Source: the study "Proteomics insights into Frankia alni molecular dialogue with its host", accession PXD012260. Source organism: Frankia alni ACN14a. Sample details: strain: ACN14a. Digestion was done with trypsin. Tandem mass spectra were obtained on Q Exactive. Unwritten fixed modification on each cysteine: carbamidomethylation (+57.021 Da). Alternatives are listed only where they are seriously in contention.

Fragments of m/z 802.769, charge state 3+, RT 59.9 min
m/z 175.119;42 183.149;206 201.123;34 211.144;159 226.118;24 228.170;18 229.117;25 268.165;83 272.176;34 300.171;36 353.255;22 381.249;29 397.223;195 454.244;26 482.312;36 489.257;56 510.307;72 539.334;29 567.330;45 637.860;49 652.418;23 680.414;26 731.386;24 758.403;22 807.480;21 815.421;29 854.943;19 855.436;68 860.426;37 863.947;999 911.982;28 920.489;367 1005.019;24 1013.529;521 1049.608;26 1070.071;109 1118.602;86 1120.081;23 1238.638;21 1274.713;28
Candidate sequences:
  GLPLWLPNGTIIRDELEGWAR - 0.99
Share of listed intensity explained: 91%
Cleavages seen: 11 of 20
Protein: Threonine--tRNA ligase (thrS, Q0RTX6)
Observed mass: 2405.285 Da
Identified fragments: 175.119 is y1 +R; 489.257 is y4 +GWA; 731.386 is y6 +LE; 860.426 is y7 +E; 758.403 is y13^2; 815.421 is y14^2 +N; 863.947 is y15^2 +P; 920.489 is y16^2 +L; 1013.529 is y17^2 +W; 1070.071 is y18^2 +L; 1118.602 is y19^2 +P; 268.165 is b3 +GLP; 381.249 is b4 +L; 567.330 is b5 +W; 680.414 is b6 +L; 854.943 is y15-18^2; 855.436 is y15-17^2; 911.982 is y16-17^2; 1005.019 is y17-17^2; 353.255 is a4; 539.334 is a5; 652.418 is a6; 183.149 is int(LP-28); 211.144 is int(LP); 272.176 is int(LW-28); 300.171 is int(LW); 397.223 is int(PLW); 510.307 is int(LPLW)